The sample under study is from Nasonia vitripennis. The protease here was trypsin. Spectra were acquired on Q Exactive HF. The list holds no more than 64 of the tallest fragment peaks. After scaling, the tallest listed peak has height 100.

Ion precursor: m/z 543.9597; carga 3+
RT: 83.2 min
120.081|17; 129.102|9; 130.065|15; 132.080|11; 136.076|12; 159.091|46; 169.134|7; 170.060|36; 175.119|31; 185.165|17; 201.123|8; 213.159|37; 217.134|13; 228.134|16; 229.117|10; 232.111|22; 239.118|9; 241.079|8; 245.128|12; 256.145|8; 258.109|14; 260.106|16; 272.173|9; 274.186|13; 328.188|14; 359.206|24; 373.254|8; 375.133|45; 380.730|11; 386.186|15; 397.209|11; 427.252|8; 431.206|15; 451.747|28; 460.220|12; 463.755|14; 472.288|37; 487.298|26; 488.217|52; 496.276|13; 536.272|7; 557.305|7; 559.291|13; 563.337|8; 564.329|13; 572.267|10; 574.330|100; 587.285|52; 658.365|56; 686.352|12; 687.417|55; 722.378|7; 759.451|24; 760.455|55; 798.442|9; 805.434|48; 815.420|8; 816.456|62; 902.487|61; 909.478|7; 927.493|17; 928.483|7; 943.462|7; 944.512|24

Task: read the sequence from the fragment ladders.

The uncharged mass of the precursor at m/z 543.9597 (3+) is 1628.857 Da.

Take water plus a proton (19.018) as the start and read the y series from the C-terminus:
y1 175.119: +156.101 = R
y2 274.186: +99.067 = V
y3 373.254: +99.068 = V
y4 487.298: +114.044 = N
y5 574.330: +87.032 = S
y6 687.417: +113.087 = L/I
y7 816.456: +129.039 = E
y8 944.512: +128.056 = Q
The gap from the last y ion to the whole peptide (MH+) is 685.35, which corresponds to a gap that this step does not resolve

Starting from a proton (1.007), the b series reads from the N-terminus:
b2 260.106: +259.099 = a gap (could be C(+57.02) + V, or M + Q, in either order)
b3 375.133: +115.027 = D
b4 488.217: +113.084 = L/I
b5 587.285: +99.068 = V
b6 686.352: +99.067 = V
b8 943.462: +257.110 = a gap (could be A + W, or E + Q, in either order)

Sequence with mass gaps: {259.099}DLVVQELSNVVR. L = Leu or Ile.

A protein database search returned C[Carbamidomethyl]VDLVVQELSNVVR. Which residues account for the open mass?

259.099 = C[Carbamidomethyl]V (calculated 259.099)
Peptide mass: 1628.856 Da (calculated).

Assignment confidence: 99%
Peak annotations:
- 175.119: y1
- 185.165: int. LV-CO
- 201.123: int. LS
- 213.159: int. LV
- 228.134: int. VQ
- 229.117: int. DL
- 232.111: a2
- 258.109: int. QE
- 260.106: b2
- 274.186: y2
- 328.188: int. VDL
- 373.254: y3
- 375.133: b3
- 427.252: int. VDLV
- 460.220: a4
- 463.755: y8-H2O++
- 487.298: y4
- 488.217: b4
- 557.305: y5-NH3
- 559.291: a5
- 574.330: y5
- 587.285: b5
- 686.352: b6
- 687.417: y6
- 798.442: y7-H2O
- 816.456: y7
- 927.493: y8-NH3
- 943.462: b8
- 944.512: y8